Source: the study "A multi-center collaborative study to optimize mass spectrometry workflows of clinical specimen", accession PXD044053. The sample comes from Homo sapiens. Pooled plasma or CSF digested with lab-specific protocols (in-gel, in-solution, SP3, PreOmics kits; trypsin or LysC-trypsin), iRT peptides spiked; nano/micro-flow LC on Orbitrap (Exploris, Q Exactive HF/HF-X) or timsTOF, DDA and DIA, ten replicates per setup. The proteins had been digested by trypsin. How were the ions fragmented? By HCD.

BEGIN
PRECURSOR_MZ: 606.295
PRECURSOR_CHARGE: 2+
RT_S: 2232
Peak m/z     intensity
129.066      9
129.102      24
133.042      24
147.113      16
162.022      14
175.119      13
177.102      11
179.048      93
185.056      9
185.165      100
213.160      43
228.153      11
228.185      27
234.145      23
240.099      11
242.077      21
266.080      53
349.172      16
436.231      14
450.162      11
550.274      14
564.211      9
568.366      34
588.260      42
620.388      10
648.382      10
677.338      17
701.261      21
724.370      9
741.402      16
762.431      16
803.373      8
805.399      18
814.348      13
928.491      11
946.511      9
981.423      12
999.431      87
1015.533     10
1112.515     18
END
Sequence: VLGQLHGGPSSC(cam) (99%)
Modifications: carbamidomethylation on C12; Calculated mass: 1210.5765 Da; Matched intensity: 61%; Peptide ends: one end was not made by the enzyme
Assigned peaks:
y1 +C(cam)	179.048
y2 +S	266.080
y4 +PS	450.162
y6 +GG	564.211
y7 +H	701.261
y8 +L	814.348
y10 +GQ	999.431
y11 +L	1112.515
b2 +VL	213.160
b6	648.382
b8 +GG	762.431
b10 +PS	946.511
y10-H2O	981.423
b10-H2O	928.491
b11-H2O	1015.533
a2	185.165
a6	620.388
GQLH internal	436.231
Imm-C(cam)	133.042